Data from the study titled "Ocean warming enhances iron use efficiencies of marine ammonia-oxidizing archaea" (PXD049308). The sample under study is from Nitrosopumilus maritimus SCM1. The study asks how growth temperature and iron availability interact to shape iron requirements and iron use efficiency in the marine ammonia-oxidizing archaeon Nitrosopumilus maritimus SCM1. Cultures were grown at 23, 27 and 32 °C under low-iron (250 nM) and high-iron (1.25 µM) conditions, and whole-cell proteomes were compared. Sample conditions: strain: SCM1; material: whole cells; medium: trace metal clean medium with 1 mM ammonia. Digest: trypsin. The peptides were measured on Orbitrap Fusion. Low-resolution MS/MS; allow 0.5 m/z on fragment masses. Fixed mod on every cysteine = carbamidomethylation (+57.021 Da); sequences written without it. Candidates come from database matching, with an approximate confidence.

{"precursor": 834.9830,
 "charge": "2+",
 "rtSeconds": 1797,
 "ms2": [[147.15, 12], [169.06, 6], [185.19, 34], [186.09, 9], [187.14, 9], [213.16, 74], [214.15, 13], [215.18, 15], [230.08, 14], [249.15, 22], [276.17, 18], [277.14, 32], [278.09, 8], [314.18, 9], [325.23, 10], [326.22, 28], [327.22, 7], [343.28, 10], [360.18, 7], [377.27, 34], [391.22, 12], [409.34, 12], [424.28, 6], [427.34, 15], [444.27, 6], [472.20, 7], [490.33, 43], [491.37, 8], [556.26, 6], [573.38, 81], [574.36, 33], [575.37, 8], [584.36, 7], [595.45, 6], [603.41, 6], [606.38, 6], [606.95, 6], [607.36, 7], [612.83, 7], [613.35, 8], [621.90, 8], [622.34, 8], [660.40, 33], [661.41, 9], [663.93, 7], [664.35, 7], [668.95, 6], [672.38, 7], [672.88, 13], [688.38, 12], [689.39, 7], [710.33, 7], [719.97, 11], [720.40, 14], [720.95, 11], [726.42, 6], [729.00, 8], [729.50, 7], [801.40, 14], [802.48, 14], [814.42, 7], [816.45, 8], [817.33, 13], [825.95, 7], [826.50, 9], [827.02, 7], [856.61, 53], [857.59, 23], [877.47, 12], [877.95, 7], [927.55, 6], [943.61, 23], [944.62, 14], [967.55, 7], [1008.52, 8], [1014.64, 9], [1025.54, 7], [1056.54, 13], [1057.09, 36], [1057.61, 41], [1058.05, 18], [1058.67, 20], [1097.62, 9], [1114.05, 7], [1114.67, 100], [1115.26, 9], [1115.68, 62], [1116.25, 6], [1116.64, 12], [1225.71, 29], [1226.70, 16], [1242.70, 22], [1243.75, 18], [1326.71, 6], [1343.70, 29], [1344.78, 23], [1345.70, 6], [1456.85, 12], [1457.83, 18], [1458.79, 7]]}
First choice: IVLTQGNSPVGIITEK, confident
Elemental formula: C74H129N19O24; Calculated mass: 1667.9458 Da; Mass error: +3.4 ppm; Bonds covered: 13 of 15; Precursor neutral mass: 1667.951 Da; Order not fixed by the main ion series: I1-V2, P9-V10
Fragment assignments:
m/z 147.15: y(1)
m/z 185.19: a(2)
m/z 213.16: b(2)
m/z 276.17: y(2)
m/z 326.22: b(3)
m/z 360.18: y(3)-NH3
m/z 377.27: y(3)
m/z 409.34: b(4)-H2O
m/z 427.34: b(4)
m/z 490.33: y(4)
m/z 491.37: y(4) iso1
m/z 584.36: a(6)
m/z 595.45: b(6)-NH3
m/z 603.41: y(5)
m/z 612.83: y(12)-H2O++
m/z 621.90: y(12)++
m/z 660.40: y(6)
m/z 661.41: y(6) iso1
m/z 672.38: y(13)++
m/z 726.42: b(7)
m/z 729.00: y(14)++
m/z 825.95: p-H2O++
m/z 856.61: y(8)
m/z 857.59: y(8) iso1
m/z 943.61: y(9)
m/z 944.62: y(9) iso1
m/z 1057.61: y(10)
m/z 1097.62: y(11)-NH3
m/z 1114.67: y(11)
m/z 1225.71: y(12)-NH3
m/z 1226.70: y(12)-NH3 iso1
m/z 1242.70: y(12)
m/z 1243.75: y(12) iso1
m/z 1326.71: y(13)-NH3
m/z 1343.70: y(13)
m/z 1344.78: y(13) iso1
m/z 1456.85: y(14)